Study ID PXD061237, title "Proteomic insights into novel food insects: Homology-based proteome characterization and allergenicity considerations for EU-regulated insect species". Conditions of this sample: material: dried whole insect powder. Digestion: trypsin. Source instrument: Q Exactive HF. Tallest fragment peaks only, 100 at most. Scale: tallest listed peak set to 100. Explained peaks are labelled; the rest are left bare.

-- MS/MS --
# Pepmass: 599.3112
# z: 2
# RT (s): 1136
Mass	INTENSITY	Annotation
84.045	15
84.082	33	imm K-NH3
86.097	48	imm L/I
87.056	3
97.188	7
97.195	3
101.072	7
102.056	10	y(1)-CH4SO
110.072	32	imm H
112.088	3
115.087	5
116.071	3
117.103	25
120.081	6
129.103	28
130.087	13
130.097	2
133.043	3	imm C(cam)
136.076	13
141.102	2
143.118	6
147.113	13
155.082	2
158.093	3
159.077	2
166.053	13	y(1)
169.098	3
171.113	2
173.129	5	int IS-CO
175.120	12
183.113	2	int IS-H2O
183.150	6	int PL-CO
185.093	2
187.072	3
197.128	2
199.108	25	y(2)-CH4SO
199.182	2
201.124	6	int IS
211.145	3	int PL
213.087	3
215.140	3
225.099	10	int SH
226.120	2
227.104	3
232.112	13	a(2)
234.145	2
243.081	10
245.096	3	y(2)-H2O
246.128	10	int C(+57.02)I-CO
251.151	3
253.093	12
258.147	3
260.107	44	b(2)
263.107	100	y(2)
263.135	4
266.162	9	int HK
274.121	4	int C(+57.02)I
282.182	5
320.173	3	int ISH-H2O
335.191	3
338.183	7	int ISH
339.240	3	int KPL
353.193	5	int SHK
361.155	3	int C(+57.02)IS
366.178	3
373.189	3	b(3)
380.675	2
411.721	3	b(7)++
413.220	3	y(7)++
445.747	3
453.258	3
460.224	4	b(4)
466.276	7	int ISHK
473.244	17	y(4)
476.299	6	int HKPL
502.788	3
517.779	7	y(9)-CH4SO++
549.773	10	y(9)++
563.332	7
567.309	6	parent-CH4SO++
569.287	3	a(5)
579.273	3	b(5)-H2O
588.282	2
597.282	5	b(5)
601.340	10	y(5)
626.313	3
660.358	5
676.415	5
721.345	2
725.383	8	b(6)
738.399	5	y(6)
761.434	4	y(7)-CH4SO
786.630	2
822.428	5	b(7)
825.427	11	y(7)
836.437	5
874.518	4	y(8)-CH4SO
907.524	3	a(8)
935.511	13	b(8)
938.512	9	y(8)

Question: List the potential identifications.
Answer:
* VC(+57.02)ISHKPLPM(+15.99): 0.98